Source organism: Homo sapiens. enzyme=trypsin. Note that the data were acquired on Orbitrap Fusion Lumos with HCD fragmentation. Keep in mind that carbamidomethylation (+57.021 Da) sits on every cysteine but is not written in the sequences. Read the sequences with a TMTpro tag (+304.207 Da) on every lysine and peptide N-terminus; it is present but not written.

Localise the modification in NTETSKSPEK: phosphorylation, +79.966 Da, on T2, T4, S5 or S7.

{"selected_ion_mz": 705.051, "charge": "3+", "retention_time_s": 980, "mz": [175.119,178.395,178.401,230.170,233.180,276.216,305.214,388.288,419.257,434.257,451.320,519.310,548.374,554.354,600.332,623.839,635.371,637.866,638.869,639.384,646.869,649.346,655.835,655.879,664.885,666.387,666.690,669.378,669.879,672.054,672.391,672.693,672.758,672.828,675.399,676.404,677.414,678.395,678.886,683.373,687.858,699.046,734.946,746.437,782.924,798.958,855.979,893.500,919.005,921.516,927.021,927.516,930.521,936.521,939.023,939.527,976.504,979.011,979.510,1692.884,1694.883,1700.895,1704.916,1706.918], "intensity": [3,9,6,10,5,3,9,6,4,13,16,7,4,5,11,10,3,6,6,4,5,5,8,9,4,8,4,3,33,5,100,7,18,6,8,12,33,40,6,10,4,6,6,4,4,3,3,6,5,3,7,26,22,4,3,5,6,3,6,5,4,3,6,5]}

S7 carries the modification: NTETSKS(ph)PEK. On the basis of b6 2+ at 635.371 and y5 2+ at 638.869, the site that fits is S7, not S5. The modification must be on S7, not on T4, to fit b6 2+ at 635.371 and y5 2+ at 638.869. Take b6 2+ at 635.371, y5 2+ at 638.869 and b3 at 649.346: this evidence fits S7 and not T2.

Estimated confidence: near certain
Peak assignments: 305.21 is intact tag; 419.26 is b1; 451.32 is y1; 635.37 is b6 2+; 638.87 is y5 2+; 649.35 is b3; 669.88 is b7-H3PO4 2+; 672.39 is prec-H3PO4 3+; 677.41 is y3; 699.05 is prec-H2O 3+; 746.44 is y4-H3PO4; 782.92 is b9-H3PO4 2+; 798.96 is y9-H3PO4 2+; 1694.88 is y9